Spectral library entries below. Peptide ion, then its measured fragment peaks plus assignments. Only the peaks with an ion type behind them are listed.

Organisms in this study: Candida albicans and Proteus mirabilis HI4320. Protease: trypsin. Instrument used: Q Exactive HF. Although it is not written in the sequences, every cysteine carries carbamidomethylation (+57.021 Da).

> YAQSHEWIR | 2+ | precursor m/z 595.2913
- 136.076 (100%) imm Y
- 158.093 (7%) y1-NH3
- 175.119 (47%) y1
- 207.113 (29%) a2
- 271.177 (8%) y2-NH3
- 288.204 (10%) y2
- 336.131 (5%) SHE-H2O internal
- 354.140 (6%) SHE internal
- 370.697 (8%) y5^2+
- 469.239 (5%) y7-H2O^2+
- 469.731 (9%) y7-NH3^2+
- 474.283 (23%) y3
- 603.327 (25%) y4
- 740.385 (21%) y5
- 827.416 (36%) y6
- 938.452 (8%) y7-NH3
- 955.476 (15%) y7
- 1026.514 (6%) y8
Conf.: very strong

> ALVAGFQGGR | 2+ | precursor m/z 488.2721
- 120.081 (77%) imm F
- 143.118 (29%) VA-CO internal
- 157.133 (98%) a2
- 158.092 (17%) y1-NH3
- 171.113 (15%) VA internal
- 175.119 (48%) y1
- 185.128 (87%) b2
- 228.134 (11%) VAG internal
- 276.134 (9%) FQ internal
- 284.196 (11%) b3
- 289.161 (11%) y3
- 400.194 (9%) y4-NH3
- 417.217 (12%) y4
- 564.287 (10%) y5
- 621.310 (71%) y6
- 675.318 (6%) y7-NH3
- 692.348 (100%) y7
- 791.414 (45%) y8
Conf.: very strong